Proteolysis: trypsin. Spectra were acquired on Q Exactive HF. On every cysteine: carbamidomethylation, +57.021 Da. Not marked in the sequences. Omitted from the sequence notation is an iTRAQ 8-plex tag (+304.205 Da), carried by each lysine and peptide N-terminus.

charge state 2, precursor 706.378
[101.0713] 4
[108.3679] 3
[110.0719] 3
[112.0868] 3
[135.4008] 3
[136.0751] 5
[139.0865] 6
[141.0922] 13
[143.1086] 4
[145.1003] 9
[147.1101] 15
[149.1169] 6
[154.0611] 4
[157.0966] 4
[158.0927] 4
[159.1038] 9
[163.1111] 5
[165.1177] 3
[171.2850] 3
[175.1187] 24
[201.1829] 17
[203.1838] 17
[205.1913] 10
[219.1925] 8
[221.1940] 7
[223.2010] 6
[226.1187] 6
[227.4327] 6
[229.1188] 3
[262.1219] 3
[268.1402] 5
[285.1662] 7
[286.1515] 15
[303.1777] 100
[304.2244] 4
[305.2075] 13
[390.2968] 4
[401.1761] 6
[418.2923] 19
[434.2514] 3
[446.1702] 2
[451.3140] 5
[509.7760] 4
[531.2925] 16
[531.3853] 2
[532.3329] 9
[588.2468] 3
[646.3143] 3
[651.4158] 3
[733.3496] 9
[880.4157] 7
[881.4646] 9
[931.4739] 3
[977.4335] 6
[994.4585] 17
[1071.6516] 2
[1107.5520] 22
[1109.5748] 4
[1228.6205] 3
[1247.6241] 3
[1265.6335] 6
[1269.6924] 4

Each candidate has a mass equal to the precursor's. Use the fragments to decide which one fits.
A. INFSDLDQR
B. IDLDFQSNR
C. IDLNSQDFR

It's A: INFSDLDQR. Matched ions (b and y): 11 for A, 3 for B and 3 for C.

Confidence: 0.99
Fragment assignments: [(101.0713, "immonium Q"), (112.0868, "immonium R-NH3"), (158.0927, "y1-NH3"), (175.1187, "y1"), (229.1188, "internal DL"), (285.1662, "y2-H2O"), (286.1515, "y2-NH3"), (303.1777, "y2"), (390.2968, "a1"), (401.1761, "y3-NH3"), (418.2923, "b1"), (531.2925, "y4"), (532.3329, "b2"), (646.3143, "y5"), (651.4158, "a3"), (733.3496, "y6"), (880.4157, "y7"), (881.4646, "b5"), (977.4335, "y8-NH3"), (994.4585, "y8"), (1109.5748, "b7")]